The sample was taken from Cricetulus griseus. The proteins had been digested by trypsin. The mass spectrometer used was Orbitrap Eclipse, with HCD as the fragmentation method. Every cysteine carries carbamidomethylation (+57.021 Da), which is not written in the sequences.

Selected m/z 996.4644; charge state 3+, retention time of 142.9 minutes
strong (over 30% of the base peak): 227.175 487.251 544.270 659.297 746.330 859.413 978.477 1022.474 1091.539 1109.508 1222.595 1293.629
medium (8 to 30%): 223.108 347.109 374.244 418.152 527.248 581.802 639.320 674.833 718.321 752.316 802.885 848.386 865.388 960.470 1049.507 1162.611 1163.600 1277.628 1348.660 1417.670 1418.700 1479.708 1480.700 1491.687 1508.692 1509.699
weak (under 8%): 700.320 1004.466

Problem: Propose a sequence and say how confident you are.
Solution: LLFSSDSDLLADACWALSYLSDGPNEK [firm]

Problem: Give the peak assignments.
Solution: b2 = 227.175, b3 = 374.244, int(ACW) = 418.152, y4 = 487.251, y5-NH3 = 527.248, y5 = 544.270, y6 = 659.297, y7 = 746.330, y8 = 859.413, b8 = 865.388, b9-H2O = 960.470, b9 = 978.477, y9-H2O = 1004.466, y9 = 1022.474, y10 = 1109.508, y11 = 1222.595, b12 = 1277.628, y12 = 1293.629, b13 = 1348.660, y13 = 1479.708, a14 = 1480.700, b14 = 1508.692, b14 13C = 1509.699

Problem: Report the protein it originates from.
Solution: Importin subunit alpha-7 isoform X1 (Kpna6, A0A9J7JFG3), residues 332 to 358.

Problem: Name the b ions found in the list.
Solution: b2, b3, b8, b9, b12, b13 and b14.

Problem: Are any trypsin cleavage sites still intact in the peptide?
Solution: None present.

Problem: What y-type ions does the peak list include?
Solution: y4, y5, y6, y7, y8, y9, y10, y11, y12 and y13.